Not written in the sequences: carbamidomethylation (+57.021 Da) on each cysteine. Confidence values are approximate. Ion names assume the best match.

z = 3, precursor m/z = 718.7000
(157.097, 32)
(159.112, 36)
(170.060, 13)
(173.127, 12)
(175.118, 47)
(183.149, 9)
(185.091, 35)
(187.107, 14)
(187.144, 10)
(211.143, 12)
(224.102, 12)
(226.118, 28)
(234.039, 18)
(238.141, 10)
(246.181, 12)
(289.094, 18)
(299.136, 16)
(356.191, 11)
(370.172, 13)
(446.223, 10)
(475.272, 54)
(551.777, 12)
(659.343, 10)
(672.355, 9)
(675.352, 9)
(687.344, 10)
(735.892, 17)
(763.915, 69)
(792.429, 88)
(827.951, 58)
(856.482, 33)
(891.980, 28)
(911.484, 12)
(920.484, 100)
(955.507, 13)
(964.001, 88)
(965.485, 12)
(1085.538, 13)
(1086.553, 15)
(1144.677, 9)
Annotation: {"157.097": "internal PS-CO", "175.118": "y1", "183.149": "internal PL-CO", "185.091": "internal PS", "211.143": "internal PL", "226.118": "internal AGP", "238.141": "y4(2+)", "299.136": "internal PSGG", "370.172": "internal PSGGA", "475.272": "y4", "551.777": "y10(2+)", "675.352": "y21(3+)", "763.915": "y14(2+)", "792.429": "y15(2+)", "827.951": "y16(2+)", "891.980": "y18(2+)", "911.484": "y19-H2O(2+)", "920.484": "y19(2+)", "964.001": "y20(2+)", "1085.538": "y10-NH3"}
Possible peptides:
1. [Carbamyl]-SPSGGAAGPLLTPSQSLDGSRR	highly likely
PTMs: carbamylation on the N-terminus
Formula: C88H148N30O33
Error: -2.0 ppm
Intensity explained: 71%
Cleavages seen: 10 of 21
Measured neutral mass: 2153.078 Da
Order not fixed by the main ion series: G5-A6, P9-T12, P13-D18, G19-R21

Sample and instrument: Sample species: Homo sapiens. Recorded for this sample: material: lung tissue; clinical group: lung squamous cell carcinoma tumor; method: label-free LC-MS/MS, Q Exactive, basic reversed-phase fractionation; fraction: bRPLC fraction 06. Peptides were produced with trypsin as the protease. Dissociation method: HCD.